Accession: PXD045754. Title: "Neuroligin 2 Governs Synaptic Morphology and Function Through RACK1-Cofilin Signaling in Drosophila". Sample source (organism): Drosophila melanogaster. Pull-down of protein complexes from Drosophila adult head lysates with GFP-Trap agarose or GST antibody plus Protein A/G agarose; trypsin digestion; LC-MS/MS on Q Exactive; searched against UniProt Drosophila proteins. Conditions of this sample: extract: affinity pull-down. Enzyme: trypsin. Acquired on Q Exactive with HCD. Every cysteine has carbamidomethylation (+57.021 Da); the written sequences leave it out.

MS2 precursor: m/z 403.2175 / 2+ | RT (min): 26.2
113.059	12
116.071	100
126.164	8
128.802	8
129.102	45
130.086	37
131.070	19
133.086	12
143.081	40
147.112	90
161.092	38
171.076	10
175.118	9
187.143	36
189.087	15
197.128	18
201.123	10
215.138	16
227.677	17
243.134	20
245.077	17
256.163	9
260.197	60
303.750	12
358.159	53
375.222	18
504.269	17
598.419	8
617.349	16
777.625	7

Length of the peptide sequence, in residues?
It contains 7 residues.

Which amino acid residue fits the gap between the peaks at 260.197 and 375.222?
The gap amounts to 115.025; the matching residue is aspartate (D) at residue mass 115.027.

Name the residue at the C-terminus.
It is lysine (K).

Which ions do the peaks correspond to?
y1 147.112; y2 260.197; y3 375.222; y4 504.269; y5 617.349; b2 189.087; y1-H2O 129.102; y1-NH3 130.086; b2-H2O 171.076; a2 161.092; IED internal 358.159

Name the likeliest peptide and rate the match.
STIEDIK 0.95

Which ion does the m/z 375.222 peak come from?
You are looking at y3 at m/z 375.222, which corresponds to the last 3 residues (DIK), charge 1+.

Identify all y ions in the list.
y1, y2, y3, y4 and y5.

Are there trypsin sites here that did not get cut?
There are none.

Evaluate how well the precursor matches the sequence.
From the calculated m/z, 403.2187, an error of -3.0 ppm follows.